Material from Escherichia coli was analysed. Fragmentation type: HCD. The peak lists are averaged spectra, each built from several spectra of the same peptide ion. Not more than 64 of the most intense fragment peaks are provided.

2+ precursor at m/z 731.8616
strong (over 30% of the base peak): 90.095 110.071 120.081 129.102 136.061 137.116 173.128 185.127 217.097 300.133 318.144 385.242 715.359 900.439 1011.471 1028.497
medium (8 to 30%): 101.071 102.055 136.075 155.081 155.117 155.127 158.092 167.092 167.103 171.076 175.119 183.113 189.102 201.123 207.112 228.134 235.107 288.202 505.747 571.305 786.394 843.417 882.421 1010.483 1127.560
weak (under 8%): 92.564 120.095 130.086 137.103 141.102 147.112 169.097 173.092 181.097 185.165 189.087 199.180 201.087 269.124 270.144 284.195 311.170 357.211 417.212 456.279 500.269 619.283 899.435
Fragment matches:
185.127,y1 +R(+10.01)
284.195,y2 +V
385.242,y3 +T
500.269,y4 +D
571.305,y5 +A
715.359,y7 +GS
786.394,y8 +A
843.417,y9 +G
900.439,y10 +G
1028.497,y11 +Q
1127.560,y12 +V
235.107,b2 +FS
882.421,y10-H2O
1010.483,y11-H2O
1011.471,y11-NH3
505.747,y11-H2O++
217.097,b2-H2O
318.144,b3-H2O
417.212,b4-H2O
207.112,a2
171.076,int(ST-H2O)
173.128,int(TV-CO)
183.113,int(TV-H2O)
189.087,int(ST)
201.123,int(TV)
228.134,int(VQ)
101.071,Q immonium
120.081,F immonium
Call: FSTVQGGAGSADTVR(+10.01) [almost certain, 99%]
Share of listed intensity explained: 55%
Bonds covered: 12 of 14
Protein: Catalase HPII (katE, P21179)
Residues: 166-180